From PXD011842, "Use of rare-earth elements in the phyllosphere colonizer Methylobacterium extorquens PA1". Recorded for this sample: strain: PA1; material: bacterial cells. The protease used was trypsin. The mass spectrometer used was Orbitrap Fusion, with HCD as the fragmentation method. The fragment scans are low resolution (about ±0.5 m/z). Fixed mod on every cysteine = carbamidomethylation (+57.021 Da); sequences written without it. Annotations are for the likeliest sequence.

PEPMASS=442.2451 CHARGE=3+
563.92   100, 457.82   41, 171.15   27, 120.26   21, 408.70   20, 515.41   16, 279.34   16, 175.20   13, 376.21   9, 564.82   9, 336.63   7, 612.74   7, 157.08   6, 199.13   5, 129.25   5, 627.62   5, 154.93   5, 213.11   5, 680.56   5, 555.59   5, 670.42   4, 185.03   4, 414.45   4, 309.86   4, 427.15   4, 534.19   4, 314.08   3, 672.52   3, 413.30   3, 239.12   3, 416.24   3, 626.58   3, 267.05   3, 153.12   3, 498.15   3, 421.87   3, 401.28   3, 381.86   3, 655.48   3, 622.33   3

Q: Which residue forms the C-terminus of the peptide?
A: Arginine (R)

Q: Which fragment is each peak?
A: y1 +R (175.20); y4 2+ +LLR (279.34); y5 +D (672.52); y6 2+ +E (401.28); y7 2+ +L (457.82); y8 2+ +D (515.41); y9 2+ +P (563.92); y10 3+ +P (408.70); b2 +TP (199.13); a2 (171.15)

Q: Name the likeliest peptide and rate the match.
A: {"TPPDLEDLLRR": "99%"}

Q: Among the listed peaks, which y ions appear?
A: y1, y4, y5, y6, y7, y8, y9 and y10.